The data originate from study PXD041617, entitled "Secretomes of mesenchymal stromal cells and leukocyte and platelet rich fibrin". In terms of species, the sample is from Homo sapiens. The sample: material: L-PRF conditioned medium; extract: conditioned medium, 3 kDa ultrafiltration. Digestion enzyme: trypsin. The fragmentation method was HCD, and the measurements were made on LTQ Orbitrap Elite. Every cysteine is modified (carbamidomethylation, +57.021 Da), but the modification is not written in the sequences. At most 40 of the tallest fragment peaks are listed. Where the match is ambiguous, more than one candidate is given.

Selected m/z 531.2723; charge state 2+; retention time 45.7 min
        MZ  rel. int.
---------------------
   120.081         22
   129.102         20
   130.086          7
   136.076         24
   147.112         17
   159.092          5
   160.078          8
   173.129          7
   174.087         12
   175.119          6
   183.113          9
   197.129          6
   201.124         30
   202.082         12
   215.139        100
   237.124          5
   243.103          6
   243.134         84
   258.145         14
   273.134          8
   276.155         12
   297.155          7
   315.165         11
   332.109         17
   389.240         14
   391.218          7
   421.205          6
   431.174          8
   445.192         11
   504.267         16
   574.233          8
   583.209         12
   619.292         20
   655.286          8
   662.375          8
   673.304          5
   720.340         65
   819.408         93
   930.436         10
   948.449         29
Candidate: LEVTDDLEK
Certainty: high
Monoisotopic mass: 1060.5288 Da | Explained intensity: 77% | From protein: Protein phosphatase 1A (PPM1A, P35813) | Species: Homo sapiens | Observed mass: 1060.530 Da
Matched peaks:
147.112 → y(1)
276.155 → y(2)
389.240 → y(3)
504.267 → y(4)
619.292 → y(5)
720.340 → y(6)
819.408 → y(7)
948.449 → y(8)
243.134 → b(2)
673.304 → b(6)
129.102 → y(1)-H2O
130.086 → y(1)-NH3
258.145 → y(2)-H2O
930.436 → y(8)-H2O
215.139 → a(2)
173.129 → VT-CO internal
183.113 → VT-H2O internal
201.124 → VT internal
332.109 → TDD internal
431.174 → VTDD internal
445.192 → EVTD internal